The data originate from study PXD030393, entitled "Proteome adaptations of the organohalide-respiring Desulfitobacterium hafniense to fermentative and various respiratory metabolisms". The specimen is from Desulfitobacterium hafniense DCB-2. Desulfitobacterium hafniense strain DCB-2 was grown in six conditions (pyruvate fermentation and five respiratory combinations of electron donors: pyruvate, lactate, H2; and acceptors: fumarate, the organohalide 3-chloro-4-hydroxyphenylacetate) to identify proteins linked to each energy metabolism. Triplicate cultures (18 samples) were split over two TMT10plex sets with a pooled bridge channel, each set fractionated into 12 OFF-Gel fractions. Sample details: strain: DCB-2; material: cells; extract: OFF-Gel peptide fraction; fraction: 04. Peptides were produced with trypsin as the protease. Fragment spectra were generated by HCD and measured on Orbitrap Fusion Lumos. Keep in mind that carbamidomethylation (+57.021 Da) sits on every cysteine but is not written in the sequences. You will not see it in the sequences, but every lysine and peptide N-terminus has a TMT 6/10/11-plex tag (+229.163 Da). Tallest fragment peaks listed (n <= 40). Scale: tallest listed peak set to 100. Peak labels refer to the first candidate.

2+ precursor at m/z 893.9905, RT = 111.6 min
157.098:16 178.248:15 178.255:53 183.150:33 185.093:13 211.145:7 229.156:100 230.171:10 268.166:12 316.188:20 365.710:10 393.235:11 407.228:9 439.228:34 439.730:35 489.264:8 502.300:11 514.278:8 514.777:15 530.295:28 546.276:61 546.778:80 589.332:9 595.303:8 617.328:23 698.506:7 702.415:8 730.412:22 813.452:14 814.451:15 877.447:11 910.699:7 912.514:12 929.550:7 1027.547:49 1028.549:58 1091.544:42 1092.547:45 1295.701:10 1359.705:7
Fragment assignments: 229.16 [y2], 546.78 [b7++ M+1], 546.28 [b7++], 1028.55 [b7-CH4SO M+1], 1027.55 [b7-CH4SO], 1092.55 [b7 M+1], 1091.54 [b7], 530.30 [b2], 617.33 [b3], 730.41 [b4], 316.19 [y3], 814.45 [b5-CH4SO M+1], 813.45 [b5-CH4SO], 268.17 [int PLG], 912.51 [b6-CH4SO], 502.30 [a2], 393.24 [b1], 877.45 [b5], 230.17 [tag ion], 589.33 [a3], 702.42 [a4], 211.15 [y2-H2O]
Best match: YHSLM(+15.99)VDPLGLSPL
Est. probability: 99%
Close rivals: nothing close
Mods: oxidation on M5
Molecular formula: C79[13C]4H132N17[15N]O23S
Error: +7.1 ppm
Bond coverage: 8 of 13
Protein match: Glutamine amidotransferase of anthranilate synthase (Dhaf_4376, B8FVH9)
Order taken from the database: V6-D7, P8-L11, P13-L14